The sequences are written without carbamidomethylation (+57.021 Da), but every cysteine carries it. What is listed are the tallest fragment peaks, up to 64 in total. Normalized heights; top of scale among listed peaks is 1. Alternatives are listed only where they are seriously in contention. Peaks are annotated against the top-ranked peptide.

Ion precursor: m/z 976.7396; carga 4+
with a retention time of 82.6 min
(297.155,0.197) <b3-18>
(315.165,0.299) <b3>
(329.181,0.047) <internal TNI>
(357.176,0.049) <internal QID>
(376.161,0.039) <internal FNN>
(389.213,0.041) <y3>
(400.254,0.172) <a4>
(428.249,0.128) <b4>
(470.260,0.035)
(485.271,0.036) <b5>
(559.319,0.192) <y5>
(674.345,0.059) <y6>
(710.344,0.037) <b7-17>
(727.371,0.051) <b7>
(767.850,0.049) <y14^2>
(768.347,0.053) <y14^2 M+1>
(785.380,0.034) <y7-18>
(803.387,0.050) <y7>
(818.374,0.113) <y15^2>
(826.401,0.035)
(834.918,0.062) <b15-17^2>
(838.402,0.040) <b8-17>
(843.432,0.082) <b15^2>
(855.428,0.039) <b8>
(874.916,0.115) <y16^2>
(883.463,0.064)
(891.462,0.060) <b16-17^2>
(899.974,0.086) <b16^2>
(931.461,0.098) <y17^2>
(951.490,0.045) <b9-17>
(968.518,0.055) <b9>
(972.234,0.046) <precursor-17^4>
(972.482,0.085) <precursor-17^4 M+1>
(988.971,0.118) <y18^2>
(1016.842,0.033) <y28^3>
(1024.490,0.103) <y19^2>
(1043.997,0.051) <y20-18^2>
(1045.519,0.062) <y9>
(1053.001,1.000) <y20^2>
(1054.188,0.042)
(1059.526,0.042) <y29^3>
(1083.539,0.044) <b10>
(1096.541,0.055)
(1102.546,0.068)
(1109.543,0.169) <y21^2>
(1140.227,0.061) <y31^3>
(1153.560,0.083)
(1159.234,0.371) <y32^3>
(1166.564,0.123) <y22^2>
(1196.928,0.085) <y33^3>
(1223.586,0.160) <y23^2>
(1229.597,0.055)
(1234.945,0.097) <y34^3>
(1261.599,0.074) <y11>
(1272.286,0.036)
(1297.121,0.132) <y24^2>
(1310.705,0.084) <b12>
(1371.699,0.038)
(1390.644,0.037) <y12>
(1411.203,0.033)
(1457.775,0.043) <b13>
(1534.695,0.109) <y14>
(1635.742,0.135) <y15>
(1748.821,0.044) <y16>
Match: VTNIGNQQIDKVFNNIGADLLTGSESENKEDGLQNK as its M+1 isotope (90%)
PTMs: none
Formula: C164H268N48O62
Intensity explained: 91%
Bonds covered: 26 of 35
Protein match: SCY1-like protein 2 (SCYL2, Q6P3W7)
Species: Homo sapiens
Measured neutral mass: 3902.929 Da (M+1 peak)

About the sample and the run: The sample was obtained from Homo sapiens. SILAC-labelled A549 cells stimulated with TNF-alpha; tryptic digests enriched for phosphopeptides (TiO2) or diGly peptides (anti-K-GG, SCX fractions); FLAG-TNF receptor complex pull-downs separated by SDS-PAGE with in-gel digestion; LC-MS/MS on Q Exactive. Recorded for this sample: strain: A549; material: cells; treatment: TNF-alpha; extract: FLAG-TNF receptor complex pull-down, in-gel digestion; method: SILAC labelling; fraction: 3. Digestion of the proteins employed trypsin. Acquired with HCD fragmentation.